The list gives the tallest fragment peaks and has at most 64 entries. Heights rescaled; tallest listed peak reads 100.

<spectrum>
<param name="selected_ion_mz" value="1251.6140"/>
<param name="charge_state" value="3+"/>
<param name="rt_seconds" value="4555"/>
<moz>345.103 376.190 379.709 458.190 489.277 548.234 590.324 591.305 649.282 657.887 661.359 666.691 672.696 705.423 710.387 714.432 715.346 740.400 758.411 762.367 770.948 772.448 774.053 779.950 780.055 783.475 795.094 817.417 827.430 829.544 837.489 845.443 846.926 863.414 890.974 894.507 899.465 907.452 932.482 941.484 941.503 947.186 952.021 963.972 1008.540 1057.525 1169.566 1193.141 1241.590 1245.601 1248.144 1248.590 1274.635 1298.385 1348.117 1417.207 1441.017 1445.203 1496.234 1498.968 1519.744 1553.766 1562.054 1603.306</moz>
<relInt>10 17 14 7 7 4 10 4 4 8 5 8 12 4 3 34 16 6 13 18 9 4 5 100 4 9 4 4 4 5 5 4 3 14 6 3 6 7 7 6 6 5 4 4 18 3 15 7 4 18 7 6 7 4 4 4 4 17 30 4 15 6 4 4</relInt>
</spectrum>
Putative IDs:
1. FVEGDTITGGDLYATVFENTLM(ox)NHLVALPPDAMGK	high
Modifications: oxidation on M22
Chemical formula: C167H258N40O54S2
Theoretical neutral mass: 3751.8114 Da
Error: +2.3 ppm
Share of listed intensity explained: 28%
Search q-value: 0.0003
Protein: V-type proton ATPase catalytic subunit A (VHA-A, O23654)
Protein positions: 143-177
Organism: Arabidopsis thaliana
Precursor neutral mass: 3751.820 Da
Interpreted peaks: 376.190 = b3 | 548.234 = b5 | 649.282 = b6 | 715.346 = y7 | 762.367 = b7 | 863.414 = b8 | 899.465 = y9 | 1057.525 = y19^2 | 1169.566 = y33^3 | 1245.601 = parent-H2O^3 | 1274.635 = y23^2 | 1417.207 = y26^2 | 1496.234 = y28^2 | 1519.744 = b28^2 | 1603.306 = y30^2

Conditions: Species: Arabidopsis thaliana. The sample: extract: IgG bead affinity purification, in-gel tryptic digest. Digestion protease: trypsin. Data were collected on maXis.